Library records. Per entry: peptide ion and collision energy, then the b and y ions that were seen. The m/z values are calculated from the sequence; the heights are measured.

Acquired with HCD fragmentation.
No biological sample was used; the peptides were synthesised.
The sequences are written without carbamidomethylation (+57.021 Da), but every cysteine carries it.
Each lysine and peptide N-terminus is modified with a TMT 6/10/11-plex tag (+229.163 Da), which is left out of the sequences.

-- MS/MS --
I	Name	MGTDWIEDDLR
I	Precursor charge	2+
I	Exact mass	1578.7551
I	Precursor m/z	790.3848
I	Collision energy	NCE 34
Peak m/z;Int.;Ion
175.12;250;y1
288.20;999;y2
361.21;100;b1
403.23;160;y3
418.23;50;b2
518.26;50;y4
519.28;50;b3
634.31;490;b4
647.30;20;y5
760.38;30;y6
820.39;210;b5
933.47;70;b6
946.46;230;y7
1061.49;20;y8
1062.51;50;b7
1162.54;10;y9
1177.54;80;b8
1219.56;70;y10
1292.57;220;b9

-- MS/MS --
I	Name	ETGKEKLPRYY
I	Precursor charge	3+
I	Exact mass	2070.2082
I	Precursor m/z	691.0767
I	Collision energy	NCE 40
Peak m/z;Int.;Ion
182.08;70;y1
345.14;120;y2
359.21;999;b1
437.77;60;b4²⁺
460.26;230;b2
501.25;50;y3
502.29;260;b5²⁺
517.28;70;b3
534.82;270;y6²⁺
598.30;939;y4
680.92;310;b6²⁺
711.38;210;y5
737.47;170;b7²⁺
777.97;150;y8²⁺
785.99;180;b8²⁺
806.48;200;y9²⁺
857.01;340;y10²⁺
874.54;90;b4
1003.58;150;b5
1068.64;250;y6
1197.68;80;y7

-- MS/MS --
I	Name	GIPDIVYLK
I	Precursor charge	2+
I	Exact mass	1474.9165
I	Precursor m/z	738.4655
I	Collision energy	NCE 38
Peak m/z;Int.;Ion
287.19;769;b1
376.28;769;y1
400.28;999;b2
489.36;310;y2
612.36;559;b4
652.42;440;y3
725.44;280;b5
751.49;250;y4
824.51;290;b6
864.58;180;y5
987.57;180;b7
1076.66;689;y7

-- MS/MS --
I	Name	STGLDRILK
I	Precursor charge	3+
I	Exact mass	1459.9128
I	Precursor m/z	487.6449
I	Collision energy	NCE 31
Peak m/z;Int.;Ion
317.20;90;b1
376.28;749;y1
379.78;999;y4²⁺
418.25;90;b2
430.25;490;b6²⁺
475.27;290;b3
486.79;80;b7²⁺
489.36;929;y2
522.34;100;y7²⁺
543.33;160;b8²⁺
572.87;90;y8²⁺
588.36;340;b4
602.44;480;y3
703.38;739;b5

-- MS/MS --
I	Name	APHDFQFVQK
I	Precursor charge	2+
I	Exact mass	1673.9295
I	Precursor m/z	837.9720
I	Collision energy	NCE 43
Peak m/z;Int.;Ion
301.21;999;b1
376.28;619;y1
398.26;120;b2
399.21;40;b5²⁺
463.24;80;b6²⁺
504.33;609;y2
535.32;150;b3
603.40;380;y3
650.35;679;b4
750.47;310;y4
797.41;130;b5
878.53;130;y5
925.47;170;b6
1025.60;150;y6
1072.54;90;b7
1140.63;90;y7
1171.61;40;b8
1374.74;50;y9

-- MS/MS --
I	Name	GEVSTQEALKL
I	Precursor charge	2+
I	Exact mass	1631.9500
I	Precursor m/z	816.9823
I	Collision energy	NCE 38
Peak m/z;Int.;Ion
287.19;189;b1
416.23;999;b2
489.36;648;y2
515.30;486;b3
602.33;297;b4
602.44;297;y3
673.48;324;y4
703.38;189;b5
751.43;513;b10²⁺
802.52;189;y5
831.44;243;b6
930.58;108;y6
960.48;405;b7
1031.52;351;b8
1118.66;189;y8
1144.60;216;b9
1217.73;108;y9
1346.77;81;y10

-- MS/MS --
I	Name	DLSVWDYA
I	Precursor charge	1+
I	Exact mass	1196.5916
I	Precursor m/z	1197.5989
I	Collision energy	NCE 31
Peak m/z;Int.;Ion
345.20;450;b1
458.28;330;b2
545.31;899;b3
644.38;829;b4
830.46;270;b5
945.49;999;b6
1108.55;190;b7

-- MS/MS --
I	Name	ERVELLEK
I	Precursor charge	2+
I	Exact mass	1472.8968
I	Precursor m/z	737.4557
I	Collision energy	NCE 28
Peak m/z;Int.;Ion
359.21;230;b1
372.22;30;b4²⁺
376.28;999;y1
480.30;20;y6²⁺
485.30;30;b6²⁺
505.32;360;y2
515.31;390;b2
549.82;140;b7²⁺
558.35;749;y7²⁺
614.38;120;b3
618.40;250;y3
731.49;529;y4
743.42;579;b4
856.51;150;b5
860.53;260;y5
959.60;470;y6
969.59;200;b6
1098.64;729;b7

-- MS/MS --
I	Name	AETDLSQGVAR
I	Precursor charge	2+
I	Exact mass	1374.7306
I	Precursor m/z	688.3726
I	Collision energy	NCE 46
Peak m/z;Int.;Ion
175.12;410;y1
246.16;60;y2
301.21;170;b1
402.25;170;y4
430.25;190;b2
530.30;50;y5
531.30;80;b3
617.34;80;y6
646.32;999;b4
730.42;529;y7
759.41;260;b5
845.45;90;y8
846.44;200;b6
946.50;150;y9
974.50;70;b7
1031.52;140;b8
1075.54;70;y10

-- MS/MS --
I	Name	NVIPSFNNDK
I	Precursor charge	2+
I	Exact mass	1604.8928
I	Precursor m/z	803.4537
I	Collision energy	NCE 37
Peak m/z;Int.;Ion
344.21;739;b1
376.28;559;y1
443.28;999;b2
491.30;70;y2
525.77;20;y7²⁺
556.37;519;b3
605.35;70;y3
719.39;80;y4
740.45;20;b5
866.46;40;y5
887.52;10;b6
953.49;40;y6
1050.54;360;y7
1163.63;40;y8
1230.63;20;b9
1262.69;10;y9